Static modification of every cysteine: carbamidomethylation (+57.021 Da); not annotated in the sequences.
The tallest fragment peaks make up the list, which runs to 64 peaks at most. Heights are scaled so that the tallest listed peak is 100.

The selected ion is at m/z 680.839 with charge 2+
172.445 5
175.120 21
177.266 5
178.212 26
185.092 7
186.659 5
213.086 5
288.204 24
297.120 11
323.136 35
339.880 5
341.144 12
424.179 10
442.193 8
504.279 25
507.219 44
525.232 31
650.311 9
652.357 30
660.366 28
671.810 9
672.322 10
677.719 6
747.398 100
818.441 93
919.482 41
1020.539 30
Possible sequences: {"(pyro)-QTQTTASGVSELR": "99%"}
Mods: cyclisation to pyroglutamate on the N-terminus
Chemical formula: C55H93N17O23
Matched intensity: 76%
Backbone bonds with an ion: 9 of 12
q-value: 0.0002
Stretches of unproven order: Q1-T2, G8-V9, S10-E11
Fragment assignments: y1 at 175.120; y2 at 288.204; y4 at 504.279; y6 at 660.366; y7 at 747.398; y8 at 818.441; y9 at 919.482; y10 at 1020.539; b2 at 213.086; b3 at 341.144; b4 at 442.193; b3-H2O at 323.136; b4-H2O at 424.179; b5-H2O at 525.232; a2 at 185.092; parent-NH3^2 at 672.322

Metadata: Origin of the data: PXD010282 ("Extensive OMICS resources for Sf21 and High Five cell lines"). Species in the dataset: Spodoptera frugiperda and Trichoplusia ni. Recorded for this sample: strain: High Five; material: cells; extract: tryptic peptides, high pH reversed-phase prefractionated; method: MaxQuant Andromeda peak list, HCD FTMS. The protease here was trypsin. These are deconvoluted peaks, so an ion of higher charge, the precursor included, can appear at its 1+ m/z.